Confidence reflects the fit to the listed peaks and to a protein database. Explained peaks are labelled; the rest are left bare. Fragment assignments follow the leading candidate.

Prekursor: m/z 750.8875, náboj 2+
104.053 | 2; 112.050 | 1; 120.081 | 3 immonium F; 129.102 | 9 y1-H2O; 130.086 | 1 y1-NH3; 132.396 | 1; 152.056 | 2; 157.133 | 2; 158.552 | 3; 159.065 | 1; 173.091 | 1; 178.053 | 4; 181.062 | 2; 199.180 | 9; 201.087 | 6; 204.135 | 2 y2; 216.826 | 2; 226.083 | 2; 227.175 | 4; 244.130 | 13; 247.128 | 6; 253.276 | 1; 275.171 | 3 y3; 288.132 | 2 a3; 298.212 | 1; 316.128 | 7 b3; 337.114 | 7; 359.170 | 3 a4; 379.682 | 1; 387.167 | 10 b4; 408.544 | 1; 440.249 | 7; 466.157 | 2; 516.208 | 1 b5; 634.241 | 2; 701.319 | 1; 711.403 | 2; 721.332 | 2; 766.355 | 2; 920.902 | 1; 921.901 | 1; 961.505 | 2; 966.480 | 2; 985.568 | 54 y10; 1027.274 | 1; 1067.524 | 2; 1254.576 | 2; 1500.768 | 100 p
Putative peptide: (-17.03)-QGFAEPSLKDAVAGK
Probability: 90%
Modifications: cyclisation to pyroglutamate on the N-terminus; Elemental formula: C67H105N17O22; Error: -1.0 ppm; Backbone bonds with an ion: 5 of 14; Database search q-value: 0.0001; Taxon: Escherichia coli; Precursor neutral mass: 1499.760 Da; Order not fixed by the main ion series: Q1-F3, P6-V12, G14-K15

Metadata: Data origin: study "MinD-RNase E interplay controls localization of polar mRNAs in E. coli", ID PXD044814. Species sampled: Escherichia coli. Digestion protease: trypsin. Note that the instrument was Q Exactive Plus. Peaks come from MaxQuant's processed lists, in which most multiply charged fragments are given as 1+.